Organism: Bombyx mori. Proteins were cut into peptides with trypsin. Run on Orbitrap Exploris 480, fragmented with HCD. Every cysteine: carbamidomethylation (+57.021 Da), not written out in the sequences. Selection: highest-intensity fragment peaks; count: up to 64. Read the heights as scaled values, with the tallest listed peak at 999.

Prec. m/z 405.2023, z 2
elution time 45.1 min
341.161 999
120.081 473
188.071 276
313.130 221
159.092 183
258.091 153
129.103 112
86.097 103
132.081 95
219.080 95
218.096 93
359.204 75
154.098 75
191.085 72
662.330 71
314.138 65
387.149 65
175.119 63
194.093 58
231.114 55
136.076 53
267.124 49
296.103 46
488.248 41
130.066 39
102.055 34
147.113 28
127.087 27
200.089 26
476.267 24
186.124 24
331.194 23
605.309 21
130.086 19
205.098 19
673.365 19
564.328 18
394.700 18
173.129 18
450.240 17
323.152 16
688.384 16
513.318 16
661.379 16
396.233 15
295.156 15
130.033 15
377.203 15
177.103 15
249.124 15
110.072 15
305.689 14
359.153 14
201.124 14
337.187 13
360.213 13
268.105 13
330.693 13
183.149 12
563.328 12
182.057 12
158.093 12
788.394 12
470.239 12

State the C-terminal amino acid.
R, arginine.

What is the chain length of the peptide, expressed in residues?
The peptide has 7 residues.

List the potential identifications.
FGEVMAR (0.99)

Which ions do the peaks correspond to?
120.081 is F immonium | 662.330 is y6 | 175.119 is y1 | 102.055 is E immonium | 476.267 is y4 | 605.309 is y5 | 205.098 is b2 | 177.103 is a2 | 158.093 is y1-NH3

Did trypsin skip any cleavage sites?
Missed cleavages: none.

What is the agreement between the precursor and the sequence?
theoretical_mz=405.2024; error=-0.1 ppm.

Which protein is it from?
Leucine carboxyl methyltransferase 1 (A0A8R2DMN2), residues 219 to 225.

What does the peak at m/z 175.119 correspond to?
m/z 175.119 is labelled y1, which refers to the last residue (R), charge 1+.